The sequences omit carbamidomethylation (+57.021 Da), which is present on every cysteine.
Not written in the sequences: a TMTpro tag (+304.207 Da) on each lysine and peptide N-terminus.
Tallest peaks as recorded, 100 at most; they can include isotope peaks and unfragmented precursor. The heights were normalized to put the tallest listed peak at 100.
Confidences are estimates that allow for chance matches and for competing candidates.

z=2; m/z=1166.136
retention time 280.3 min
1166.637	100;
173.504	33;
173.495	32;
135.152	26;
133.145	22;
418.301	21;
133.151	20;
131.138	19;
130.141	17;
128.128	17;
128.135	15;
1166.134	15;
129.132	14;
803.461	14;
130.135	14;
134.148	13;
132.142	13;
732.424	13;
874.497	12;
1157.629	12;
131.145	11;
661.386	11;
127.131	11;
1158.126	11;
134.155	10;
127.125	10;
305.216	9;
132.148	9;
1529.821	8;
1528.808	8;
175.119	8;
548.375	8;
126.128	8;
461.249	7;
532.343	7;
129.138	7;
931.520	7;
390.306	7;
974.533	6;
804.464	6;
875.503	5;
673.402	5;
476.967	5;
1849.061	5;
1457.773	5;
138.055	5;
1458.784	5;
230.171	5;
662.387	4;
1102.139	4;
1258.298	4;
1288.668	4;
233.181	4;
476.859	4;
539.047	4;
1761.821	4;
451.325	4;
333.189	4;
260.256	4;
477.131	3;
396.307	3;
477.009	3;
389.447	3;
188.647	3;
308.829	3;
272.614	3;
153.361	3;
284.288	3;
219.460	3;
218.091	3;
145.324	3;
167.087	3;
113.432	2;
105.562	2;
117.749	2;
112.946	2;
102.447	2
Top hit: LNEAAAGLNQAATELVQASR, probability 0.99
Modifications: only the fixed ones; Theoretical neutral mass: 2330.2515 Da; Cleavages seen: 13 of 19; Protein match: Talin-1 (Tln1, P26039); Protein's organism: Mus musculus; Measured neutral mass: 2330.257 Da
Peaks accounted for: 135.152 (reporter ion); 133.145 (reporter ion); 418.301 (b1); 133.151 (reporter ion); 131.138 (reporter ion); 130.141 (reporter ion); 128.128 (reporter ion); 128.135 (reporter ion); 1166.134 (parent^2); 129.132 (reporter ion); 803.461 (b5); 130.135 (reporter ion); 134.148 (reporter ion); 132.142 (reporter ion); 732.424 (b4); 874.497 (b6); 1157.629 (parent-17^2); 131.145 (reporter ion); 661.386 (b3); 127.131 (reporter ion); 1158.126 (parent-17^2 isotope); 134.155 (reporter ion); 127.125 (reporter ion); 305.216 (intact tag); 132.148 (reporter ion); 1529.821 (b13); 1528.808 (y15); 175.119 (y1); 126.128 (reporter ion); 461.249 (y4); 532.343 (b2); 129.138 (reporter ion); 931.520 (b7); 390.306 (a1); 974.533 (y9); 804.464 (b5 isotope); 875.503 (b6 isotope); 673.402 (y6); 1457.773 (y14); 1458.784 (y14 isotope); 662.387 (b3 isotope); 333.189 (y3)

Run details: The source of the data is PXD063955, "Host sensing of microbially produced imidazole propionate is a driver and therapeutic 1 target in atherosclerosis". This one is from Mus musculus. For digestion, trypsin was used. Setup: Orbitrap Fusion, HCD.